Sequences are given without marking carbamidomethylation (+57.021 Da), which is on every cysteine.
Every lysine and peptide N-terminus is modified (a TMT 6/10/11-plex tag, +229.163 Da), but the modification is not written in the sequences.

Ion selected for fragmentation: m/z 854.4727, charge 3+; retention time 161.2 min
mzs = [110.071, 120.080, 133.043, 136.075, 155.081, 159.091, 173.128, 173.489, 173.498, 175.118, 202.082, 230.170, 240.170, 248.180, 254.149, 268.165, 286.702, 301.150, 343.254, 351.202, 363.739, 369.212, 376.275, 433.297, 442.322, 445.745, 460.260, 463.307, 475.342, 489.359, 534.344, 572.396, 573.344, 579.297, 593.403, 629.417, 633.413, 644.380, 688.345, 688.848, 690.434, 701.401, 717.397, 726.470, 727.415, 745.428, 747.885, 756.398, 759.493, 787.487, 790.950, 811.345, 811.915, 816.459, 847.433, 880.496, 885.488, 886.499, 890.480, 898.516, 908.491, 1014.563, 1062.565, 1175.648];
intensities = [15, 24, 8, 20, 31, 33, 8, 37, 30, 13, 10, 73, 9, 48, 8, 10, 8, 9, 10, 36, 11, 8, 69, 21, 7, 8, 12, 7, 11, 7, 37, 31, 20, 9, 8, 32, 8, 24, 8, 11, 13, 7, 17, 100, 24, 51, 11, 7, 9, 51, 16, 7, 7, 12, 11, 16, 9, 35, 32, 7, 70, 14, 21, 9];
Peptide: TELATYPGITVSNVCPGPVK (99%)
Theoretical neutral mass: 2560.3977 Da
Intensity explained: 59%
Cleavages seen: 13 of 19
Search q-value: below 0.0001
Protein: Dehydrogenase/reductase 7 (DHRS7, A0A8D0SZ12)
Precursor neutral mass: 2560.396 Da
Order not shown by the fragments: T1-E2, P7-G8, T10-V14
Assigned peaks: 376.28 is y_1; 475.34 is y_2; 572.40 is y_3; 286.70 is y_3^2; 629.42 is y_4; 726.47 is y_5; 363.74 is y_5^2; 886.50 is y_6; 460.26 is b_2; 573.34 is b_3; 644.38 is b_4; 745.43 is b_5; 908.49 is b_6; 1062.57 is b_8; 1175.65 is b_9; 727.42 is b_5-H2O; 890.48 is b_6-H2O; 880.50 is a_6; 155.08 is internal-PG; 202.08 is internal-SN; 254.15 is internal-GPV; 268.17 is internal-PGI; 301.15 is internal-VSN; 351.20 is internal-PGPV; 369.21 is internal-PGIT; 133.04 is imm. C(cam); 136.08 is imm. Y; 230.17 is cleaved tag

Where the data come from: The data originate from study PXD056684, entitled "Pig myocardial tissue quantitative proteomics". Organism of origin: Sus scrofa domesticus. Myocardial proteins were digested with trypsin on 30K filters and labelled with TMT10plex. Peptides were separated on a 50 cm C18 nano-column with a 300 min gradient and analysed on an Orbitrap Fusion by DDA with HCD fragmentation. Experimental condition: strain: Large White; material: myocardial tissue. Digestion enzyme: trypsin. The instrument in this experiment was Orbitrap Fusion; ions were fragmented by HCD.